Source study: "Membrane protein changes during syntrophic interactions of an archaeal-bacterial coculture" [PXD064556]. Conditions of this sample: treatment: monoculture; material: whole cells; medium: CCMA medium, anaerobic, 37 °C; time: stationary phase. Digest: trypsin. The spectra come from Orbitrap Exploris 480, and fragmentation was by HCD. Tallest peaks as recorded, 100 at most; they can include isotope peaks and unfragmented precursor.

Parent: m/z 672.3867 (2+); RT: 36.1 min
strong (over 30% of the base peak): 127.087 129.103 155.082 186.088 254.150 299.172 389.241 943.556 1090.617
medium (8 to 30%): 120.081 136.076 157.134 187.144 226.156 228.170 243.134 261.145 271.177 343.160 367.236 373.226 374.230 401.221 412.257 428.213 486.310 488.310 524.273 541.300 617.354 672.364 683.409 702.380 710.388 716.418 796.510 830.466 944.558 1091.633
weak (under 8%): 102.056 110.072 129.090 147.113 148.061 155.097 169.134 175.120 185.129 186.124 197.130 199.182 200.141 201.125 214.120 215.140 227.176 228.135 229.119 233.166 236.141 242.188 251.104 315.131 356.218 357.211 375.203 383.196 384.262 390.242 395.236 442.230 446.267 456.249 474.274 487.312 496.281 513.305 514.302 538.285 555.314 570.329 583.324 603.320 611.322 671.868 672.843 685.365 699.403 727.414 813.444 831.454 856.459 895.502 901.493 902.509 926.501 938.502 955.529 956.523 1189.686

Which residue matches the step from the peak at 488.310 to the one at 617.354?
Observed difference: 129.044. Matching residue: glutamate (E). Residue mass: 129.043.

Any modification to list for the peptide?
No, none.

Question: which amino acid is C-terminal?
It is glutamate (E).

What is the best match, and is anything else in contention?
GPVFLNVEVKIE (near certain, 99%)

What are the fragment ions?
immonium E 102.06
immonium F 120.08
a2 127.09
y1 148.06
b2 155.08
a3 226.16
b3-18 236.14
y2-18 243.13
b3 254.15
y2 261.15
internal-NVE 343.16
a4 373.23
internal-FLN 375.20
y3 389.24
y3 iso1 390.24
b4 401.22
internal-NVEV 442.23
internal-LNVE 456.25
internal-VFLN 474.27
y4 488.31
b6-17 611.32
y5 617.35
y6-17 699.40
b7-17 710.39
y6 716.42
b7 727.41
y7-17 813.44
y7 830.47
b8 856.46
b9-17 938.50
y8 943.56
y8 iso1 944.56
b9 955.53
y9 1090.62
y10 1189.69